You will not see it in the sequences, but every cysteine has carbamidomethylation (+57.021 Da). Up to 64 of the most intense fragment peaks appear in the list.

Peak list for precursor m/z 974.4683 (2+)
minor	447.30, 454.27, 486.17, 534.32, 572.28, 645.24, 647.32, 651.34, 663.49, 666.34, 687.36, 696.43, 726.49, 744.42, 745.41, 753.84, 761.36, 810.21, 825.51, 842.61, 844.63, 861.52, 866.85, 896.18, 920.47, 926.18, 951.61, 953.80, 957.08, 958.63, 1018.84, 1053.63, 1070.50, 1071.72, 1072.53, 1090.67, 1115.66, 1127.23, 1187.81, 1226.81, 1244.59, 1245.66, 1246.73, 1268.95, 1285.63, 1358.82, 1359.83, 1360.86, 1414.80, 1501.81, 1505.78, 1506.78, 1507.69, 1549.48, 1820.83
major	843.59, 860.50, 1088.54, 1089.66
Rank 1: SELLFNGVPQAEESGNEK
Confidence: 99%
Mods: none
Formula: C83H130N22O32
Theoretical neutral mass: 1946.9222 Da
Mass error: -0.1 ppm
Bonds covered: 10 of 17
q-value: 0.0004
Neutral mass: 1946.922 Da
Fragment assignments:
- y10, 1088.54
- y10+i, 1089.66
- b8-17, 843.59
- b8, 860.50
- b8-18, 842.61
- b8+i, 861.52
- y12, 1244.59
- y13, 1358.82
- y15^2, 810.21
- y14+i, 1506.78
- b8-17+i, 844.63
- y14, 1505.78
- y11, 1187.81
- y12+i, 1245.66
- y16^2, 866.85
- y10-17, 1071.72
- y6, 663.49
- b7-17, 744.42
- b6-17, 687.36
- y5, 534.32
- y10-17+i, 1072.53
- b13, 1414.80
- y4, 447.30
- b14, 1501.81

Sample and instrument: The sample originates from Populus tremula x Populus alba. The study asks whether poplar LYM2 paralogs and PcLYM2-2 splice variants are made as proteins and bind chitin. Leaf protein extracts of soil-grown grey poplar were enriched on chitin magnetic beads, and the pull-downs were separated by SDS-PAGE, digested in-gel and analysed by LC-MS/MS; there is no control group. The sample: strain: INRA 717-1B4; material: leaf; extract: chitin bead affinity pull-down, SDS-PAGE gel slice in-gel tryptic digest. Protein digestion was performed with trypsin. Recorded on LTQ Orbitrap Velos. Fragments were measured at unit resolution, so match them within 0.5 m/z.